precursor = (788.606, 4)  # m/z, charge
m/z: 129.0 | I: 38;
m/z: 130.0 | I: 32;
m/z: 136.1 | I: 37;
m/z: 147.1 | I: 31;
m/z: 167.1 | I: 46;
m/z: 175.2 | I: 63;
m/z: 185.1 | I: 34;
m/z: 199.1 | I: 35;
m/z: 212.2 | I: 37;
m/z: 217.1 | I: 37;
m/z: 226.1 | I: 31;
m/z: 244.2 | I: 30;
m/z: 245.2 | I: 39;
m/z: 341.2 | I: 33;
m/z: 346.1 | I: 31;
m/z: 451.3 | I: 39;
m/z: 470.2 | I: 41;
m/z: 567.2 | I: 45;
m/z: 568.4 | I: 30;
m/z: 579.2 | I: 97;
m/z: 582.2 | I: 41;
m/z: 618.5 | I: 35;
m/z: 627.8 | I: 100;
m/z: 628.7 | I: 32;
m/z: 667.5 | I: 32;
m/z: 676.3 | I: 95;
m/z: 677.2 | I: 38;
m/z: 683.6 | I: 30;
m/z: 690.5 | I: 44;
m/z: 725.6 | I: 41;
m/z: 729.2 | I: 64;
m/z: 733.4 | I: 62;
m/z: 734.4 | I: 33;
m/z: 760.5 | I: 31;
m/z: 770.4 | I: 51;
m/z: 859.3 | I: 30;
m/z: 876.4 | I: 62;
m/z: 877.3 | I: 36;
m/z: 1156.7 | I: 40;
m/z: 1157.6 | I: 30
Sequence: unassigned
Measured neutral mass: 3150.395 Da

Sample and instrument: Organism(s): Mus musculus. The instrument was Orbitrap Fusion Lumos. Fragments were measured at unit resolution, so match them within 0.5 m/z.